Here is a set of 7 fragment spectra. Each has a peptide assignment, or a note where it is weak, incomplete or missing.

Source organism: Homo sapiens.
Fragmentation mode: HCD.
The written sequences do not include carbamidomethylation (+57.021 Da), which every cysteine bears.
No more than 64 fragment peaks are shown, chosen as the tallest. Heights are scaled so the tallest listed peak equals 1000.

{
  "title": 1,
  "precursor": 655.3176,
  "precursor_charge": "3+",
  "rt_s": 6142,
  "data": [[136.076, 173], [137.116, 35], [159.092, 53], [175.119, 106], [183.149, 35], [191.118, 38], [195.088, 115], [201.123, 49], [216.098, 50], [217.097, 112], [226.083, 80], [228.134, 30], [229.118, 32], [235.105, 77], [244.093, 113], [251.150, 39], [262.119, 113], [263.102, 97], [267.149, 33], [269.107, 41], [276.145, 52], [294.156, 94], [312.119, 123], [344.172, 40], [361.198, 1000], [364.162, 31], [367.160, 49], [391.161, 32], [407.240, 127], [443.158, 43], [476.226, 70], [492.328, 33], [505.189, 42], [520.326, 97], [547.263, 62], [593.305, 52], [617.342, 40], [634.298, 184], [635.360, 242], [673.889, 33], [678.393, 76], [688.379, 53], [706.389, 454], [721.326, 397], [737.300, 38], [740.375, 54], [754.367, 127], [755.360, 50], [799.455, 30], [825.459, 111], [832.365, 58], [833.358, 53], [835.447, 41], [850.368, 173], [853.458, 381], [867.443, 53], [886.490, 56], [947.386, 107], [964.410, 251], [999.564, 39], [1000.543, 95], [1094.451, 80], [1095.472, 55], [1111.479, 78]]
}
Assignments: 175.12: y1, 361.20: y2, 476.23: y3, 547.26: y4, 634.30: y5, 721.33: y6, 850.37: y7, 964.41: y8, 1111.48: y9, 195.09: b2, 294.16: b3, 407.24: b4, 520.33: b5, 706.39: b7, 853.46: b8, 344.17: y2-NH3, 832.37: y7-H2O, 947.39: y8-NH3, 1094.45: y9-NH3, 276.15: b3-H2O, 617.34: b6-H2O, 688.38: b7-H2O, 835.45: b8-H2O, 492.33: a5, 678.39: a7, 825.46: a8, 201.12: int LD-CO, 216.10: int NE-CO, 226.08: int NE-H2O, 229.12: int LD, 244.09: int NE, 262.12: int FN, 391.16: int FNE, 159.09: W immonium
Assignment: HGVLLDAFFNESSADWR
Reliability: 99%
Modified residues: none; Precursor mass error: +4.3 ppm; Protein: Fatty acid synthase (FASN, P49327)

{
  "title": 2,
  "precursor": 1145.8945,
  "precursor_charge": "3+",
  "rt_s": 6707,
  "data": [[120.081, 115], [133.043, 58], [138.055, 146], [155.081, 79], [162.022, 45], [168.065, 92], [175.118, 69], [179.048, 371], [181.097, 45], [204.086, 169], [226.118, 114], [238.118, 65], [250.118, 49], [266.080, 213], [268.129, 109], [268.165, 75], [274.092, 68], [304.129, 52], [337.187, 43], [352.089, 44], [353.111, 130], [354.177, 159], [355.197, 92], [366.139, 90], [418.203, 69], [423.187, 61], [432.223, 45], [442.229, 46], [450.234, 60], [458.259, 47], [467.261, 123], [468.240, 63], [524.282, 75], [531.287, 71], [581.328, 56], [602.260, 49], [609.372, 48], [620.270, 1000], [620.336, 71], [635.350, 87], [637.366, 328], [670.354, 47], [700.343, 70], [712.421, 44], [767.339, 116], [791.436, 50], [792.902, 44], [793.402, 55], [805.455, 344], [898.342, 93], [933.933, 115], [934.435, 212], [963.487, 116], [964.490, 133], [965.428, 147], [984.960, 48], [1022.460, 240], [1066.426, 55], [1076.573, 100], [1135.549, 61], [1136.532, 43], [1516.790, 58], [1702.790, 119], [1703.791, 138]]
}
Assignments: 179.05: y1, 266.08: y2, 353.11: y3, 620.27: y6, 767.34: y7, 1022.46: y10, 1135.55: y11, 268.17: b3, 524.28: b5, 637.37: b6, 805.46: b8, 1702.79: b17, 602.26: y6-H2O, 620.34: b6-NH3, 609.37: a6, 155.08: int GP, 226.12: int PQ, 354.18: int PQQ, 355.20: int PGLS, 442.23: int PGLSS, 467.26: int LPQQ, 635.35: int PQQLPA, 120.08: F immonium, 133.04: C(cam) immonium, 1703.79: b17+i
Assignment: GLPQQLPAPPDEDDSAAPSTLSLLGPTFPGLSSC
Reliability: 90%
Modified residues: only the fixed ones; Precursor mass error: +1.9 ppm; Protein: Androgen receptor (AR, P10275)

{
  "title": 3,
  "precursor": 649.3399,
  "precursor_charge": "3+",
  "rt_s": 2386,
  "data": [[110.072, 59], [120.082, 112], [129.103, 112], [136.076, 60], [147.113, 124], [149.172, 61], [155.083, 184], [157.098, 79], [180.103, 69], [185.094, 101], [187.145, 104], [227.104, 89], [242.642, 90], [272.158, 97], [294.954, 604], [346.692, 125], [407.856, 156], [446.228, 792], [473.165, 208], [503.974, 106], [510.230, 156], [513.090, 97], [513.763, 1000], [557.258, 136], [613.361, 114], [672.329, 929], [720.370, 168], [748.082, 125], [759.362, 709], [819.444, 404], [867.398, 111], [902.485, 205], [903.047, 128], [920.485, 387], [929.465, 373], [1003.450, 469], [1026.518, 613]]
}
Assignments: 147.11: y1, 446.23: y4, 672.33: y6, 759.36: y7, 929.47: y9, 1026.52: y10, 513.76: y10^2, 185.09: b2, 510.23: b5, 720.37: b7, 819.44: b8, 920.49: b9, 129.10: y1-H2O, 557.26: y5-H2O, 902.49: b9-H2O, 157.10: a2, 155.08: int PG, 227.10: int PE, 110.07: H immonium
Assignment: SPTSHPLVTPGLSPEPSDK
Reliability: 99%
Modified residues: none; Precursor mass error: +9.5 ppm; Protein: Forkhead box protein I1 (FOXI1, Q12951)

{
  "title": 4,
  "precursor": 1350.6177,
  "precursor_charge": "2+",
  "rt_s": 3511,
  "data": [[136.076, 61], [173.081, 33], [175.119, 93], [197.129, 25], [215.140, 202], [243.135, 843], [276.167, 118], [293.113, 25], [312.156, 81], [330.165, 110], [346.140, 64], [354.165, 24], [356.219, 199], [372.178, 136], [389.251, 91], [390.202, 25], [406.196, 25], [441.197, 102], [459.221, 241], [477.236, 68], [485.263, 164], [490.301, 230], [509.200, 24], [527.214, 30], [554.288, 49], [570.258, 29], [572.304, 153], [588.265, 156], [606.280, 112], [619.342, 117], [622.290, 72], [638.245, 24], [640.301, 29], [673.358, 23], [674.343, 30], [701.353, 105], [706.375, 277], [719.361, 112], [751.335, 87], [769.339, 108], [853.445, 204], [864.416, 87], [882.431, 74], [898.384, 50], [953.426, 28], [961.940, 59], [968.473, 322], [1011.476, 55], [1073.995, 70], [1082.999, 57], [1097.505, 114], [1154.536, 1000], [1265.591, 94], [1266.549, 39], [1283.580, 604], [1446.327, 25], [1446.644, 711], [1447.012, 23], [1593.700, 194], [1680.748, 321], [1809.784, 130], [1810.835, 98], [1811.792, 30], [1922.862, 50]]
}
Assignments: 175.12: y1, 276.17: y2, 389.25: y3, 490.30: y4, 619.34: y5, 706.38: y6, 853.45: y7, 968.47: y8, 1097.51: y9, 1154.54: y10, 1283.58: y11, 1446.64: y12, 1593.70: y13, 1680.75: y14, 1809.78: y15, 1922.86: y16, 961.94: y16^2, 1083.00: y18^2, 1266.55: y11-NH3, 953.43: y16-NH3^2, 1074.00: y18-H2O^2, 197.13: int TL-H2O, 215.14: int TL, 243.14: int IE, 293.11: int YE, 312.16: int IES-H2O, 330.17: int IES, 354.17: int EIE-H2O, 356.22: int IEI, 372.18: int EIE, 477.24: int IESF, 485.26: int IEIE, 527.21: int ESFY, 136.08: Y immonium
Assignment: [+43.0058]-HQARIEIESFYEGEDFSETLTR
Reliability: 90%
Modified residues: carbamylation on the N-terminus; Precursor mass error: -9.4 ppm; Protein: Endoplasmic reticulum chaperone BiP (HSPA5, P11021)

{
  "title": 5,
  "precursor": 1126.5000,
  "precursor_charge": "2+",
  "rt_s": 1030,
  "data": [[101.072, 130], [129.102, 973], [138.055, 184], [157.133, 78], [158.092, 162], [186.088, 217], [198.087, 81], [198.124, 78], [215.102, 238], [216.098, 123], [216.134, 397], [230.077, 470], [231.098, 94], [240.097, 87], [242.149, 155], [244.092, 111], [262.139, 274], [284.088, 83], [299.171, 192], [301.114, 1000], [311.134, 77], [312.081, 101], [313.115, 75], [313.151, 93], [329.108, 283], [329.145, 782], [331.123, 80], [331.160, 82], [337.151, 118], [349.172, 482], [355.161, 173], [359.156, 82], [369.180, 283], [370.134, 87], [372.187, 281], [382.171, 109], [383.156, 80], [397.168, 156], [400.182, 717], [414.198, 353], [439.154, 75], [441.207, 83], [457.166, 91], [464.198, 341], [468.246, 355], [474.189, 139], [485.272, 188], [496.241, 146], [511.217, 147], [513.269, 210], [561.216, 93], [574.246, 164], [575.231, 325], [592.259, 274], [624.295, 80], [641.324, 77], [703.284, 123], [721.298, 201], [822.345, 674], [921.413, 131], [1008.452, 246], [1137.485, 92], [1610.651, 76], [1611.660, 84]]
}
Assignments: 262.14: y2, 349.17: y3, 464.20: y4, 592.26: y5, 721.30: y6, 822.35: y7, 921.41: y8, 1008.45: y9, 1137.49: y10, 215.10: b2, 329.15: b3, 400.18: b4, 513.27: b5, 641.32: b6, 331.16: y3-H2O, 574.25: y5-H2O, 575.23: y5-NH3, 703.28: y6-H2O, 311.13: b3-H2O, 382.17: b4-H2O, 383.16: b4-NH3, 496.24: b5-NH3, 624.30: b6-NH3, 372.19: a4, 485.27: a5, 158.09: int NA-CO, 186.09: int NA, 198.09: int QS-H2O, 198.12: int SK-H2O, 216.10: int QS, 216.13: int SK, 230.08: int DN, 231.10: int TE, 242.15: int LQ, 244.09: int QD, 299.17: int NAL, 301.11: int DNA, 313.12: int QDS-H2O, 331.12: int QDS, 359.16: int TEQ, 414.20: int DNAL, 101.07: Q immonium
Assignment: VDNALQSGNSQESVTEQDSKD via the M+1 peak
Reliability: 75%
Not ruled out: VDNALQSGN[+0.9840]SQESVTEQDSKD - 10%; VDNALQSGNSQ[+0.9840]ESVTEQDSKD - 5%

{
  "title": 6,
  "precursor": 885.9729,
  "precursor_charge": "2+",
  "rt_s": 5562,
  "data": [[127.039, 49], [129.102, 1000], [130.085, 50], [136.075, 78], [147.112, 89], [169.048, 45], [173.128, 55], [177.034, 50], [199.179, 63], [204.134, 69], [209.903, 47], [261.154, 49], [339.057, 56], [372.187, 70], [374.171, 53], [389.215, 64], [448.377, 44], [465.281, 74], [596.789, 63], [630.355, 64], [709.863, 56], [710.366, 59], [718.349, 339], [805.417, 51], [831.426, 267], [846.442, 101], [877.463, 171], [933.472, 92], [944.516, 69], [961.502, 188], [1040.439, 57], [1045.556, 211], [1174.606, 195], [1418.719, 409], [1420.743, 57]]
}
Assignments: 147.11: y1, 204.13: y2, 261.15: y3, 389.22: y4, 718.35: y7, 831.43: y8, 944.52: y9, 1045.56: y10, 1174.61: y11, 1418.72: y13, 709.86: y13^2, 129.10: y1-H2O, 130.09: y1-NH3, 372.19: y4-NH3, 877.46: precursor-NH3^2, 374.17: int PFE, 710.37: y13^2+i
Assignment: [-17.0265]-QLKPFETLLSQNQGGK
Reliability: 99%
Modified residues: cyclisation to pyroglutamate on the N-terminus; Precursor mass error: +0.0 ppm; Protein: Glutathione S-transferase P (GSTP1, P09211)

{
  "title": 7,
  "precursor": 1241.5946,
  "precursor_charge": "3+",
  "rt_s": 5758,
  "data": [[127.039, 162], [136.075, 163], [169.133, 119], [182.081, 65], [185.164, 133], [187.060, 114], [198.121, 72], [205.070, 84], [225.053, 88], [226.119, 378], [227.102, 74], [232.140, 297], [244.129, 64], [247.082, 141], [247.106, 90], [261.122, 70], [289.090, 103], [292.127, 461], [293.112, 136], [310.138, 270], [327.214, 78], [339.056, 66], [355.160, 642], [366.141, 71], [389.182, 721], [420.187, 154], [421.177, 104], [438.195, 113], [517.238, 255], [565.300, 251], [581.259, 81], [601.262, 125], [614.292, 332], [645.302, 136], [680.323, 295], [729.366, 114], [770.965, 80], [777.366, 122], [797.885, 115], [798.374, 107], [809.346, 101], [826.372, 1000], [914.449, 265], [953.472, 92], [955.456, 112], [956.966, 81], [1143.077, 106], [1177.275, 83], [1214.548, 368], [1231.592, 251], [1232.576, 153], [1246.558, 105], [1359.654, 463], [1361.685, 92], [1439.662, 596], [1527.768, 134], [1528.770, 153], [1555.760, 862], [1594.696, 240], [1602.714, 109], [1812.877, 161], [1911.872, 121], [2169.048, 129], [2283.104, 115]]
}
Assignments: 182.08: y1, 310.14: y2, 438.20: y3, 601.26: y4, 826.37: y6, 1214.55: y9, 1439.66: y11, 1602.71: y12, 1812.88: y14, 327.21: b3, 914.45: b8, 1231.59: b11, 1359.65: b12, 680.32: b12^2, 1555.76: b14, 955.46: b17^2, 2283.10: b20, 292.13: y2-H2O, 293.11: y2-NH3, 420.19: y3-H2O, 421.18: y3-NH3, 809.35: y6-NH3, 953.47: b9-H2O, 1527.77: a14, 226.12: int QP, 227.10: int PE, 261.12: int PY, 355.16: int PEQ, 389.18: int PYQ, 517.24: int QPYQ, 565.30: int PEQPL, 614.29: int PQPYQ, 645.30: int PQYQQ, 136.08: Y immonium, 1528.77: a14+i
Assignment: IGRFGYGYGPYQPVPEQPLYPQPYQPQYQQY via the M+1 peak
Reliability: 90%
Modified residues: none; Protein: Statherin (STATH, P02808)